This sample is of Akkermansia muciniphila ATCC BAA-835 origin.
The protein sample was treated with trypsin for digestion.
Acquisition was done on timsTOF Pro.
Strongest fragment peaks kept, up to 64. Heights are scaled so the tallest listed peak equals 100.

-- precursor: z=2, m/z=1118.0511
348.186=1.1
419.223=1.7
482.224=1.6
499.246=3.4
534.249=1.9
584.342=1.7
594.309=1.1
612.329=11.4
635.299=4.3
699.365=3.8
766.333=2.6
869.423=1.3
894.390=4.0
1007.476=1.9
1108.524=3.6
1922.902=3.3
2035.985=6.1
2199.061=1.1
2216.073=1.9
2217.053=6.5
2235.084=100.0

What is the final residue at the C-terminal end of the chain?
K, lysine.

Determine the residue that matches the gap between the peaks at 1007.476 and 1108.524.
The peaks are 101.048 apart, matching threonine (T) with residue mass 101.048.

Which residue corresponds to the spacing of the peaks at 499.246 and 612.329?
The difference is 113.083, which corresponds to leucine or isoleucine (L/I), residue mass 113.084.

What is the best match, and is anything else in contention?
AQLN(+0.98)AISGTGNVTIQMTDASNK - strong

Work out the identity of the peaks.
- parent, 2235.084
- b6, 612.329
- y20, 2035.985
- y6, 635.299
- y8, 894.390
- b7, 699.365
- y10, 1108.524
- b5, 499.246
- y19, 1922.902
- y7, 766.333
- y5, 534.249
- y9, 1007.476
- y4, 419.223
- b5-17, 482.224
- y3, 348.186